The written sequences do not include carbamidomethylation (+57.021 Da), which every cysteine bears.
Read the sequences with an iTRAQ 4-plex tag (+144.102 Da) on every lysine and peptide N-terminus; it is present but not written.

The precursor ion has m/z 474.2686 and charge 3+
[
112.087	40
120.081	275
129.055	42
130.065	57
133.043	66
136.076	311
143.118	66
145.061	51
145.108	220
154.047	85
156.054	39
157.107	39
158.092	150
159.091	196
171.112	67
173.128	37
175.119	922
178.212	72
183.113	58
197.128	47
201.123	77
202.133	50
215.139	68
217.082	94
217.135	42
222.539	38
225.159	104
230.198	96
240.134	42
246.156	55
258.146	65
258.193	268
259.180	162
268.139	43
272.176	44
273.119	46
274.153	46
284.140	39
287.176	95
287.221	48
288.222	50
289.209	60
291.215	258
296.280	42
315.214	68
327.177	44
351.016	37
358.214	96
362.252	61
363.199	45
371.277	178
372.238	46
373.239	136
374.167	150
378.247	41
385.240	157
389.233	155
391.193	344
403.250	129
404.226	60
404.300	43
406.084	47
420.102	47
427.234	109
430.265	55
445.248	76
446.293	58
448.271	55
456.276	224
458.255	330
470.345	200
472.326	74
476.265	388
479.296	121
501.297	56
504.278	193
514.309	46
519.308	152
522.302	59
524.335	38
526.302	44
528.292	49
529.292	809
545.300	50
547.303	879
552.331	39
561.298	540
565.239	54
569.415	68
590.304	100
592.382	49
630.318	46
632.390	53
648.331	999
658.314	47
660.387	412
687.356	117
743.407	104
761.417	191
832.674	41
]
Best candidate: LMSALLSGLTDR 99%
Molecular formula: C58[13C]3H109N16[15N]O19S; Mass error: -2.6 ppm; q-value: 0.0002; Protein match: Proteasome adapter and scaffold protein ECM29 (Ecpas, Q6PDI5); Species: Mus musculus; Stretches of unproven order: T10-D11
Peak labels: 112.087 is R-17 immonium; 143.118 is int(GL-28); 145.061 is int(SG); 145.108 is whole tag; 157.107 is y1-18; 158.092 is y1-17; 171.112 is int(GL); 173.128 is int(LS-28); 175.119 is y1; 183.113 is int(LS-18); 197.128 is int(LT-18); 201.123 is int(LS); 215.139 is int(LT); 217.082 is int(TD); 230.198 is a1; 240.134 is int(LSG-18); 258.146 is int(LSG); 258.193 is b1; 273.119 is y2-17; 374.167 is y3-17; 389.233 is b2; 391.193 is y3; 448.271 is a3; 458.255 is b3-18; 476.265 is b3; 504.278 is y4; 519.308 is a4; 529.292 is b4-18; 547.303 is b4; 561.298 is y5; 630.318 is y6-18; 632.390 is a5; 648.331 is y6; 660.387 is b5; 743.407 is y7-18; 761.417 is y7

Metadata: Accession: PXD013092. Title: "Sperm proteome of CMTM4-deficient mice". The sample was sourced from Mus musculus. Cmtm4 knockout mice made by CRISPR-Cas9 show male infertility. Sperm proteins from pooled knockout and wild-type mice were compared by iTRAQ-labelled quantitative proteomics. Conditions of this sample: material: sperm; itraq mix: Cmtm4 knockout and wild type. Digestion was done with trypsin. Instrument: Q Exactive.